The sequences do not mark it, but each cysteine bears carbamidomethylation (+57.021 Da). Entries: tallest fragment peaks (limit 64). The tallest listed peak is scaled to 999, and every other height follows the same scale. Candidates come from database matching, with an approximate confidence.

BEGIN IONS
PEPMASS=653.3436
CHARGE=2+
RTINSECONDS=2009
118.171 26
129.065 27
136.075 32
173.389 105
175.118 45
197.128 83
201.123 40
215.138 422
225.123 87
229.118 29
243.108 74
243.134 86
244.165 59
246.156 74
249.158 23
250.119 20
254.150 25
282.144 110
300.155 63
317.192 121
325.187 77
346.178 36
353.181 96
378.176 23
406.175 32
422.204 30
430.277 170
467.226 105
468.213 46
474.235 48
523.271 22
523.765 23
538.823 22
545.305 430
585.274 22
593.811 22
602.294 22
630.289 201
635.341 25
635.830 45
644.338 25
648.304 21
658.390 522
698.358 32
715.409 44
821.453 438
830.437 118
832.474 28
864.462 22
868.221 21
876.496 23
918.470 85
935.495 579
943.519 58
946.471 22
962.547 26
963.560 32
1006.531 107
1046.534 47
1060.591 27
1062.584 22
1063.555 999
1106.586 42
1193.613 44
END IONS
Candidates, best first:
1) EIGANYLDLAAR	0.99
Elemental formula: C57H92N16O19; Precursor mass error: +0.1 ppm; Matched intensity: 80%; Cleavages seen: 10 of 11; Neutral mass: 1304.673 Da; Order not shown by the fragments: E1-I2
Assigned peaks: 1063.555 (y10), 935.495 (y8), 658.390 (y6), 821.453 (y7), 545.305 (y5), 215.138 (a2), 630.289 (b6-H2O), 430.277 (y4), 317.192 (y3), 282.144 (b3-H2O), 1006.531 (y9), 467.226 (b5-H2O), 353.181 (b4-H2O), 225.123 (b2-H2O), 243.134 (b2), 918.470 (y8-NH3), 246.156 (y2), 243.108 (int. GAN), 300.155 (b3), 1046.534 (y10-NH3), 468.213 (b5-NH3), 175.118 (y1), 201.123 (int. LD-CO), 136.075 (imm. Y), 406.175 (int. GANY), 229.118 (int. LD), 129.065 (int. GA), 644.338 (precursor-H2O++), 523.765 (y10-NH3++), 523.271 (y10-H2O++), 648.304 (b6)

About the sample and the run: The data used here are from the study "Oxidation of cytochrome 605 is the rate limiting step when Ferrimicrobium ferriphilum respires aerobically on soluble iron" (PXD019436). Sample from Ferrimicrobium acidiphilum DSM 19497. Sample conditions: run type: fraction series; strain: DSM 19497; material: cells; fraction: basic reverse phase fraction 09. Digest: trypsin. Fragmentation was carried out by HCD, with Orbitrap Fusion as the instrument.